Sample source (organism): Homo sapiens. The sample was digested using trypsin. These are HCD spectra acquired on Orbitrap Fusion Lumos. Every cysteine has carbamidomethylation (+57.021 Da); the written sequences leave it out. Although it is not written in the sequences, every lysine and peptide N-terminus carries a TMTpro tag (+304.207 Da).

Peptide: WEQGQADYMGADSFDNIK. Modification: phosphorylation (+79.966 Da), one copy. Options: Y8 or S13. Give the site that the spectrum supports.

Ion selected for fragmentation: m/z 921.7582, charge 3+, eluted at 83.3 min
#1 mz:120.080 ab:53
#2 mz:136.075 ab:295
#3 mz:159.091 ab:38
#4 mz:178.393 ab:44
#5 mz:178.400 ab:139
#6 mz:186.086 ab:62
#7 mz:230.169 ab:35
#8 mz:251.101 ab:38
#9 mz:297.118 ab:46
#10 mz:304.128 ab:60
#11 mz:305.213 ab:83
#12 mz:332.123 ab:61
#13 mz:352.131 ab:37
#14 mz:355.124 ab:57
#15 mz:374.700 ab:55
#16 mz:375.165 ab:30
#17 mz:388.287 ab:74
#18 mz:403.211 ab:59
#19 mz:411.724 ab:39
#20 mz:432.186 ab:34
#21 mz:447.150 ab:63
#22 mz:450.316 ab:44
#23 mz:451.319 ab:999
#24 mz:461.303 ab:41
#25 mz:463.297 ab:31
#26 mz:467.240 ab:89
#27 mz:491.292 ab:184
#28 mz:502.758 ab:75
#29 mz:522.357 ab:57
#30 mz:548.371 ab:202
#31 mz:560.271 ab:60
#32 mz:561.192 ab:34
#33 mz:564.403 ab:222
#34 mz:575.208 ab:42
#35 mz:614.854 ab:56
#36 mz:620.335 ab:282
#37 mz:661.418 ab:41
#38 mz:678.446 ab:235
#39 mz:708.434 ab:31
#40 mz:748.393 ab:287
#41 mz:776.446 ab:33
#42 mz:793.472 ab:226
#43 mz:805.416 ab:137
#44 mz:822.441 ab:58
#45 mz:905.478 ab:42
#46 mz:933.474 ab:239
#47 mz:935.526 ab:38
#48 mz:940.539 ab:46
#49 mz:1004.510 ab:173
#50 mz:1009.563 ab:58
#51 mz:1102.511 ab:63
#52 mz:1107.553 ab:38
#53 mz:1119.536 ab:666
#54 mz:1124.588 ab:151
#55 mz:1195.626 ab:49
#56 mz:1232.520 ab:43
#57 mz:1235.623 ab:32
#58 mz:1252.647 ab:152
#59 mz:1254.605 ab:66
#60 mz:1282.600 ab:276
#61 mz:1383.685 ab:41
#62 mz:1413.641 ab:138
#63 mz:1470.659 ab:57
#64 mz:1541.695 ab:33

Evidence: b8 at 1282.600, b9 at 1413.641 and b10 at 1470.659. Fits S13. Does not fit Y8. Site = S13; peptide = WEQGQADYMGADS[Phospho]FDNIK.

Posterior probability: 99%
Peak annotations: 451.319 (y1), 564.403 (y2), 678.446 (y3), 793.472 (y4), 940.539 (y5), 491.292 (b1), 620.335 (b2), 748.393 (b3), 805.416 (b4), 933.474 (b5), 1004.510 (b6), 1119.536 (b7), 1282.600 (b8), 1413.641 (b9), 1470.659 (b10), 1541.695 (b11), 661.418 (y3-NH3), 776.446 (y4-NH3), 1009.563 (y6-H3PO4), 1124.588 (y7-H3PO4), 1195.626 (y8-H3PO4), 1252.647 (y9-H3PO4), 1383.685 (y10-H3PO4), 1102.511 (b7-NH3), 463.297 (a1), 905.478 (a5), 1254.605 (a8), 186.086 (int. QG), 352.131 (int. YMG), 120.080 (imm. F), 136.075 (imm. Y), 159.091 (imm. W), 305.213 (cleaved tag)